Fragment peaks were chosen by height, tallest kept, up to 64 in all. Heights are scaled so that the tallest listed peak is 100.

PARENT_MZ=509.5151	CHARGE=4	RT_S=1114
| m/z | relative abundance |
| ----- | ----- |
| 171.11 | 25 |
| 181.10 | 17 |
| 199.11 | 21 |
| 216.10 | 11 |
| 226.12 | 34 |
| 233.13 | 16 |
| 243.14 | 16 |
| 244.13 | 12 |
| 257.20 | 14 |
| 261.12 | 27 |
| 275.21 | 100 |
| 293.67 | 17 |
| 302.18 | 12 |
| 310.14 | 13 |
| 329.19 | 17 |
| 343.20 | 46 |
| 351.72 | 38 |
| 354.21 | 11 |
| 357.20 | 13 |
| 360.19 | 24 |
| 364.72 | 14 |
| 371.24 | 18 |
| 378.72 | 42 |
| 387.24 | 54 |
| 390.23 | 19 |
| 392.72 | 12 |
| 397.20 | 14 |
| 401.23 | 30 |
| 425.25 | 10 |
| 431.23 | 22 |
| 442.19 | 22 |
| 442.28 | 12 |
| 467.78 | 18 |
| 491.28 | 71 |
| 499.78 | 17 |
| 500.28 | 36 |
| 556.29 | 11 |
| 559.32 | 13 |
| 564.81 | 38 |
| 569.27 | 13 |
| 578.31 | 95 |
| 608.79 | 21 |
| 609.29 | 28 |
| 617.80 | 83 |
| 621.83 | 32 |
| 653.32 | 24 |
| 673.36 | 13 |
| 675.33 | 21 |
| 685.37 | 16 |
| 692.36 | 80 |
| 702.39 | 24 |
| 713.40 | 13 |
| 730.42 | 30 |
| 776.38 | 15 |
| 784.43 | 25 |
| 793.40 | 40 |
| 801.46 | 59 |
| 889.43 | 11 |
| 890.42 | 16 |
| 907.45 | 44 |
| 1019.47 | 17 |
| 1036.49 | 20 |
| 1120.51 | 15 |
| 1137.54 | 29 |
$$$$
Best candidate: KNKPYVAPTENTNSTDKK 0.99
PTMs: none
Calculated mass: 2034.0382 Da
Error: -3.4 ppm
Matched intensity: 79%
Bond coverage: 13 of 17
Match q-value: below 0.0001
Taxon: Flavobacterium johnsoniae
Measured neutral mass: 2034.031 Da
Order not shown by the fragments: K1-N2, P4-V6
Ion assignments: int. VA 171.11, int. PT-H2O 181.10, int. PT 199.11, int. NT 216.10, b2-NH3 226.12, int. PY-CO 233.13, b2 243.14, int. DK 244.13, y2-H2O 257.20, int. PY 261.12, y2 275.21, b3-NH3 354.21, b6-NH3²⁺ 357.20, int. PYV 360.19, b3 371.24, y3 390.23, b7-NH3²⁺ 392.72, y7²⁺ 397.20, b7²⁺ 401.23, int. PYVA 431.23, int. PTEN 442.19, y4 491.28, b9²⁺ 500.28, b10-NH3²⁺ 556.29, b10²⁺ 564.81, y10²⁺ 569.27, y5 578.31, y11-H2O²⁺ 608.79, y11-NH3²⁺ 609.29, y11²⁺ 617.80, b11²⁺ 621.83, y12²⁺ 653.32, y6-NH3 675.33, y6 692.36, b6-NH3 713.40, b6 730.42, y7-NH3 776.38, b7-NH3 784.43, y7 793.40, b7 801.46, y8-H2O 889.43, y8-NH3 890.42, y8 907.45, y9-NH3 1019.47, y9 1036.49, y10-NH3 1120.51, y10 1137.54

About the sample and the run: Sample organism: Flavobacterium johnsoniae UW101. The sample: strain: UW101; extract: SDS-PAGE gel bands, trypsin digest. Proteins were subjected to digestion with trypsin. Acquisition instrument: Orbitrap Fusion Lumos.